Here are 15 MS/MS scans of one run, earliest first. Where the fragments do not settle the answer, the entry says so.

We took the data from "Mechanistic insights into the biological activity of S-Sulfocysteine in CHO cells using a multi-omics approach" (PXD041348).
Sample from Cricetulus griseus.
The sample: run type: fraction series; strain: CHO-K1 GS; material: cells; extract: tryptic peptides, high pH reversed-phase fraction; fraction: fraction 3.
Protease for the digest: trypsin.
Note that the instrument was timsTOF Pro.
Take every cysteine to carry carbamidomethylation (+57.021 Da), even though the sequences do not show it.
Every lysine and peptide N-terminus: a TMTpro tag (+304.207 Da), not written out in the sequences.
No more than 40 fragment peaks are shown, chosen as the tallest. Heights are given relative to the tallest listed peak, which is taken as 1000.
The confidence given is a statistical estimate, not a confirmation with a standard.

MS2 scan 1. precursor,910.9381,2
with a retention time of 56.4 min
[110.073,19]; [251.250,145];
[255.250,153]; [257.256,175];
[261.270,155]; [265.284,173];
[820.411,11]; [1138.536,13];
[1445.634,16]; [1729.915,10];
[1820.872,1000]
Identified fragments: 1820.872 = parent; 110.073 = immonium H; 1445.634 = y_8; 1138.536 = y_6; 820.411 = b_4
Plausible peptides:
- ACFHCETCK, good, 90%
Formula: C64[13C]14H123N17[15N]4O22S3 | Theoretical neutral mass: 1819.8665 Da | Precursor mass error: -2.7 ppm | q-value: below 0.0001 | Residues the ladder does not order: C2-F3, C5-K9

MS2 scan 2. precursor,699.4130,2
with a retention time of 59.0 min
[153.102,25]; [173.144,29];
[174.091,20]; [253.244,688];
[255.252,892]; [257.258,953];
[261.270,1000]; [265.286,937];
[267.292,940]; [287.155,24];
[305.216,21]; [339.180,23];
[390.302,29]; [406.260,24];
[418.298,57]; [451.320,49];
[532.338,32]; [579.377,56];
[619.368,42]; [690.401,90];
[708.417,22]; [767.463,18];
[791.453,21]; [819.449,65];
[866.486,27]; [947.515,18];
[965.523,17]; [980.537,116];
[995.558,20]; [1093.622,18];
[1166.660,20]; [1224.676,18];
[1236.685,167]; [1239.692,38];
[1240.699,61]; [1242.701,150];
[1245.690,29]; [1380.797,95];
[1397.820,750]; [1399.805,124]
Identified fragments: 1397.820 = parent; 980.537 = y_6; 690.401 = b_4; 819.449 = b_5; 418.298 = b_1; 579.377 = y_2; 451.320 = y_1; 619.368 = b_3; 532.338 = b_2; 390.302 = a_1; 866.486 = y_5; 708.417 = y_3; 791.453 = a_5; 947.515 = b_6
Plausible peptides:
- INSAEQK, good, 90%
Formula: C48[13C]14H106N12[15N]4O19 | Theoretical neutral mass: 1396.8171 Da | Precursor mass error: -4.1 ppm | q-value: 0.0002 | Residues the ladder does not order: none

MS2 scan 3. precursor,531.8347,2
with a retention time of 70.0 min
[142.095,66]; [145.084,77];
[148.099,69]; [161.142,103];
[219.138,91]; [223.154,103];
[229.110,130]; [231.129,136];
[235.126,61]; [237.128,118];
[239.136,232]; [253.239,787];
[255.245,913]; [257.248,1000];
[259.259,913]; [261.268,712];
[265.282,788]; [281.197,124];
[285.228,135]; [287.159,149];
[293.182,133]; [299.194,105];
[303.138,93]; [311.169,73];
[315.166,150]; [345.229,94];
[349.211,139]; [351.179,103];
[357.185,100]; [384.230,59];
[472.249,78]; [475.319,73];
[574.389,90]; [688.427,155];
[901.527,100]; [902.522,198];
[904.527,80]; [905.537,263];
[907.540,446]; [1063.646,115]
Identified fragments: 688.427 = b_4; 574.389 = b_3; 472.249 = y_4-NH3; 475.319 = b_2
Plausible peptides:
- LGVNVTR, good, 90%
Formula: C40[13C]7H84N12[15N]2O13 | Theoretical neutral mass: 1061.6518 Da | Precursor mass error: +2.9 ppm | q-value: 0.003 | Residues the ladder does not order: L1-G2, V5-R7

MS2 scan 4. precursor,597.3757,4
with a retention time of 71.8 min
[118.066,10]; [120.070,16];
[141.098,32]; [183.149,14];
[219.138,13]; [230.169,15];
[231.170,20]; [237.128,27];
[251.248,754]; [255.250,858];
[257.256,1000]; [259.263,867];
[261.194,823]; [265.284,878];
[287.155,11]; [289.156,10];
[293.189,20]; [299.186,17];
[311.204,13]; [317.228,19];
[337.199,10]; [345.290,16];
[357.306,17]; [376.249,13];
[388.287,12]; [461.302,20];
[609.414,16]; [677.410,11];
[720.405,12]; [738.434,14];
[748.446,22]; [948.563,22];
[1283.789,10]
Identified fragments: 948.563 = y_6; 738.434 = y_4
Plausible peptides:
- DGKPKPITDAK, tentative, 60%

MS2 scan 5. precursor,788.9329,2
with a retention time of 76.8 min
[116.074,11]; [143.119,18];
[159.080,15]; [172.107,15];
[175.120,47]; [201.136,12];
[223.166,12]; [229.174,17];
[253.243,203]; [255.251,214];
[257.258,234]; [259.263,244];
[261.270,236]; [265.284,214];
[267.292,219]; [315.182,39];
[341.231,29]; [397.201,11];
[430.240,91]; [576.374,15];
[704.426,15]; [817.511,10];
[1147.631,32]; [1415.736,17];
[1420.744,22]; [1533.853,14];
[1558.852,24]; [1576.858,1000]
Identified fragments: 1576.858 = parent; 430.240 = y_4; 175.120 = y_1; 315.182 = y_3-H2O; 1147.631 = b_8; 704.426 = b_4; 576.374 = b_3; 817.511 = b_5
Plausible peptides:
- TGLQLSQDPTGR, good, 90%
Formula: C60[13C]7H114N18[15N]2O23 | Theoretical neutral mass: 1575.8541 Da | Precursor mass error: -1.8 ppm | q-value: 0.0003 | Residues the ladder does not order: T1-L3, S6-D8, P9-G11

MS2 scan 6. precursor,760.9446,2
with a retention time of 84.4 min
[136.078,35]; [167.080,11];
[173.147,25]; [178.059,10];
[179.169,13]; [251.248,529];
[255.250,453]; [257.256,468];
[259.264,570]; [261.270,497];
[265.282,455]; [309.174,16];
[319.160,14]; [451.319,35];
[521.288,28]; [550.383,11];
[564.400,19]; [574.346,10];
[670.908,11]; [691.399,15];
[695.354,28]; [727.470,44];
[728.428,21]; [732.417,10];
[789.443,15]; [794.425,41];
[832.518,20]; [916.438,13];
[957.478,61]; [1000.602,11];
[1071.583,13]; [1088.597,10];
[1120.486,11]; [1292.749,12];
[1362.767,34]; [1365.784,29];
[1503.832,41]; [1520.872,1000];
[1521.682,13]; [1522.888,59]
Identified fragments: 1520.872 = parent; 957.478 = b_6; 727.470 = y_3; 794.425 = b_5; 136.078 = immonium Y; 451.319 = y_1; 521.288 = b_2; 695.354 = b_4; 564.400 = y_2; 1000.602 = y_6
Plausible peptides:
- TDSSVYLK, good, 90%
Formula: C56[13C]14H115N11[15N]4O21 | Theoretical neutral mass: 1519.8743 Da | Precursor mass error: +0.2 ppm | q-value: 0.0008 | Residues the ladder does not order: T1-D2

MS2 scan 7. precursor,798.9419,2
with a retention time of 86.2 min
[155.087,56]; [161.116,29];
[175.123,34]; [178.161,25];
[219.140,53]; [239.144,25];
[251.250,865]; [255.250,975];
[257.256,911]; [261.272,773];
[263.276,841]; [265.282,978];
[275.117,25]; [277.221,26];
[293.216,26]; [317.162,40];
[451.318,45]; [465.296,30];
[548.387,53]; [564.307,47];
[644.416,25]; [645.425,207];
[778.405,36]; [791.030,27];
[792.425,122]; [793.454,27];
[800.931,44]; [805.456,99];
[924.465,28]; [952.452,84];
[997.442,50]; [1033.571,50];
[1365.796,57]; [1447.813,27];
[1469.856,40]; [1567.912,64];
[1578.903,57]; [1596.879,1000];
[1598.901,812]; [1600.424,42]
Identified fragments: 1596.879 = parent; 645.425 = y_3; 792.425 = b_5; 805.456 = y_4; 952.452 = b_6; 1033.571 = y_6; 564.307 = b_3; 451.318 = y_1; 924.465 = a_6
Plausible peptides:
- GMALDCPPK, good, 90%
Formula: C57[13C]14H119N13[15N]4O19S2 | Theoretical neutral mass: 1595.8661 Da | Precursor mass error: +2.0 ppm | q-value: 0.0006 | Residues the ladder does not order: G1-A3, L4-D5

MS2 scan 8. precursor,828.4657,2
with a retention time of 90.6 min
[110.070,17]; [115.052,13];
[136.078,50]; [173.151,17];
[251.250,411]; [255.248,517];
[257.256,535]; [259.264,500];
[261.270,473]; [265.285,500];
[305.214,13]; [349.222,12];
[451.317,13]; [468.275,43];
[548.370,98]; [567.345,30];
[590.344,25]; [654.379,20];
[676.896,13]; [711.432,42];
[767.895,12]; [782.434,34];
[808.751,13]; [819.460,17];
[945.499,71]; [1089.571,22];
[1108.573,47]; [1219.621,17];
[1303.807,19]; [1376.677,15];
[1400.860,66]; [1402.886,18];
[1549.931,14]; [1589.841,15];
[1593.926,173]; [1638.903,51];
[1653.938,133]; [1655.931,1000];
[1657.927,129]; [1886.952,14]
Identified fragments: 1655.931 = parent; 548.370 = y_2; 945.499 = b_5; 136.078 = immonium Y; 1108.573 = b_6; 468.275 = b_1; 711.432 = y_3; 782.434 = b_4; 567.345 = b_2; 1089.571 = y_6; 654.379 = b_3; 819.460 = parent-H2O 2+; 451.317 = y_1; 305.214 = cleaved tag
Plausible peptides:
- YVSQYYPK, good, 90%
Formula: C67[13C]14H120N12[15N]4O20 | Theoretical neutral mass: 1654.9216 Da | Precursor mass error: -2.9 ppm | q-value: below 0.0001 | Residues the ladder does not order: none

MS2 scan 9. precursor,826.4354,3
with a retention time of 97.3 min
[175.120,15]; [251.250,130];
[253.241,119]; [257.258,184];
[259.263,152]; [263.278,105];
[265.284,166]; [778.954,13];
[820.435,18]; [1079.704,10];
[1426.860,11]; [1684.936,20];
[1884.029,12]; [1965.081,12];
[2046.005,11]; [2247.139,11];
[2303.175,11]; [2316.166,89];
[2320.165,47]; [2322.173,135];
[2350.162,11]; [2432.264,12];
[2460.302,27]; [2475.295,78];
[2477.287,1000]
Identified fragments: 2477.287 = parent; 1684.936 = b_9; 820.435 = parent-H2O 3+; 175.120 = y_1; 1884.029 = b_11; 2303.175 = b_15; 1426.860 = b_7; 1079.704 = b_4
Plausible peptides:
- QKLTAEFEEAQSTACR, good, 90%
Formula: C93[13C]14H175N25[15N]4O35S | Theoretical neutral mass: 2476.2877 Da | Precursor mass error: -1.4 ppm | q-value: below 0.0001 | Residues the ladder does not order: Q1-T4, A5-F7, A10-Q11, S12-C15

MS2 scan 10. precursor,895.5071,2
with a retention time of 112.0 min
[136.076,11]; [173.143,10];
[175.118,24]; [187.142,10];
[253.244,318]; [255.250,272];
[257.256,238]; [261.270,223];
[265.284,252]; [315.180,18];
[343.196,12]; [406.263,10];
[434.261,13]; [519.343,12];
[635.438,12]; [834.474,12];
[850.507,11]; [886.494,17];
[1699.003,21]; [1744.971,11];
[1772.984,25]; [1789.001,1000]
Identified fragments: 175.118 = y_1; 886.494 = parent-H2O 2+; 434.261 = b_1; 406.263 = a_1
Plausible peptides:
- EAGNINQSLLTLGR, tentative, 60%

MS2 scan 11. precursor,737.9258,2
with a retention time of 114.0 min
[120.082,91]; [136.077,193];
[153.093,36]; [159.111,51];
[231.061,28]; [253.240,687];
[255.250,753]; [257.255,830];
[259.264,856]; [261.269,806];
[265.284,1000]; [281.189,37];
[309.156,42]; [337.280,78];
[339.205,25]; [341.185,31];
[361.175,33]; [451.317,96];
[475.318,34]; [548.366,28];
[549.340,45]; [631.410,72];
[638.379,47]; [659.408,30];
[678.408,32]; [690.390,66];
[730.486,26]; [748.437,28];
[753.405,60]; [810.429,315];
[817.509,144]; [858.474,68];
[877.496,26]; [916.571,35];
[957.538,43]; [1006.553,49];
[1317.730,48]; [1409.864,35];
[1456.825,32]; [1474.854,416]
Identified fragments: 1474.854 = parent; 451.317 = y_1; 120.082 = immonium F; 1006.553 = b_6-H2O; 549.340 = b_2; 748.437 = b_4; 877.496 = b_5-H2O
Plausible peptides:
- MLQAFEK, good, 90%
Formula: C55[13C]14H113N11[15N]4O17S | Theoretical neutral mass: 1473.8511 Da | Precursor mass error: -9.5 ppm | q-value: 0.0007 | Residues the ladder does not order: M1-L2, Q3-A4, F5-E6

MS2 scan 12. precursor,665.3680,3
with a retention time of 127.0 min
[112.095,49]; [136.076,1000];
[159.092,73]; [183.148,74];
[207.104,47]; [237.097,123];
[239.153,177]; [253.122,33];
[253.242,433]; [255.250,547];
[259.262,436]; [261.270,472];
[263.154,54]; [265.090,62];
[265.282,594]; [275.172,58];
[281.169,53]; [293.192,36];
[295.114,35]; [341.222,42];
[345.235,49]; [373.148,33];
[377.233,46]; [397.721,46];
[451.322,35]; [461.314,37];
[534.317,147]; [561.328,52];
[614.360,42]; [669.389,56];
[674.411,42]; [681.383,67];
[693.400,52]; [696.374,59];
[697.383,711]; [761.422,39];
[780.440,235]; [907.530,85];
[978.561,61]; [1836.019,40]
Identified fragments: 136.076 = immonium Y; 159.092 = immonium W; 561.328 = b_3; 674.411 = b_4; 451.322 = y_1
Plausible peptides:
- NAALWEYEVYK, tentative, 50%

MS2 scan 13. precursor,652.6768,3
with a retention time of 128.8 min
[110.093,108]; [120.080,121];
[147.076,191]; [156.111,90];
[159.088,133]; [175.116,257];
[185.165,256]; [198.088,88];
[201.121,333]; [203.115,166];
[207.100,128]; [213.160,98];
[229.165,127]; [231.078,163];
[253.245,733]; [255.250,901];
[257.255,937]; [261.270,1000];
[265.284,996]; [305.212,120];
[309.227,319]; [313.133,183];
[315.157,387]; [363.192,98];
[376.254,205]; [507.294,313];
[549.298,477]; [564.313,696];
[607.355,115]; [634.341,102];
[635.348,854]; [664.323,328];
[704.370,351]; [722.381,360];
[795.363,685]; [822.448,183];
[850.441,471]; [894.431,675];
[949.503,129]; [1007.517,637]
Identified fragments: 635.348 = b_4; 564.313 = b_3; 795.363 = y_7; 894.431 = y_8; 1007.517 = y_9; 549.298 = y_5; 850.441 = b_6; 722.381 = b_5; 704.370 = b_5-H2O; 201.121 = int LS; 664.323 = y_6; 507.294 = b_2; 175.116 = y_1; 185.165 = int VL-CO; 376.254 = b_1; 822.448 = a_6; 949.503 = b_7; 305.212 = cleaved tag; 607.355 = a_4; 213.160 = int VL
Plausible peptides:
- AMGASQVLVMDLSSSR, firm, 99%
Formula: C75[13C]7H143N21[15N]2O27S2 | Theoretical neutral mass: 1955.0141 Da | Precursor mass error: -2.8 ppm | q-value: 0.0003 | Residues the ladder does not order: L12-S15

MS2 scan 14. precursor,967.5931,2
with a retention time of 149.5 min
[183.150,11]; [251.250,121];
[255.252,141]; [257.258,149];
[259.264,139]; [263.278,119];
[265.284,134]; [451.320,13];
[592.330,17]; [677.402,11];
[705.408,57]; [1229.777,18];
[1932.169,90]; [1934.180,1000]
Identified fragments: 1934.180 = parent; 705.408 = b_4; 1229.777 = y_8; 592.330 = b_3; 451.320 = y_1
Plausible peptides:
- GETIPLDVLQIK, good, 90%
Formula: C76[13C]14H154N16[15N]4O25 | Theoretical neutral mass: 1933.1745 Da | Precursor mass error: -1.5 ppm | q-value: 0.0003 | Residues the ladder does not order: G1-T3, P5-I11

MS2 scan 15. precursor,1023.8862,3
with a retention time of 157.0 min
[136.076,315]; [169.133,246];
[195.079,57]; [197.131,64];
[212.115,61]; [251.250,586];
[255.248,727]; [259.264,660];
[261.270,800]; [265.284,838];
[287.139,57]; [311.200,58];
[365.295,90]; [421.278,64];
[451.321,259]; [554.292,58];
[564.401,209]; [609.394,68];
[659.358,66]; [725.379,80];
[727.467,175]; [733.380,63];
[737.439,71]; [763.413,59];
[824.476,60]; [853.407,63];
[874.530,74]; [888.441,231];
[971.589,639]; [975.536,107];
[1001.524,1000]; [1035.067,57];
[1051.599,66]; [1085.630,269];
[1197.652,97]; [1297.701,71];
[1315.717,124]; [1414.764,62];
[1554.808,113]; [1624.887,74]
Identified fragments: 1001.524 = b_5; 971.589 = y_5; 136.076 = immonium Y; 1085.630 = y_6; 451.321 = y_1; 888.441 = b_4; 564.401 = y_2; 727.467 = y_3; 1554.808 = b_11; 1197.652 = b_7; 725.379 = b_3; 874.530 = y_4; 554.292 = int PVQTGA; 1035.067 = y_16 2+
Plausible peptides:
- YQEYIPVQTGASTELNPFYLK, firm, 99%
Formula: C131[13C]14H219N27[15N]4O41 | Theoretical neutral mass: 3068.6356 Da | Precursor mass error: +0.4 ppm | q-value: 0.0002 | Residues the ladder does not order: Y1-E3, P6-V7, Q8-A11, S12-L15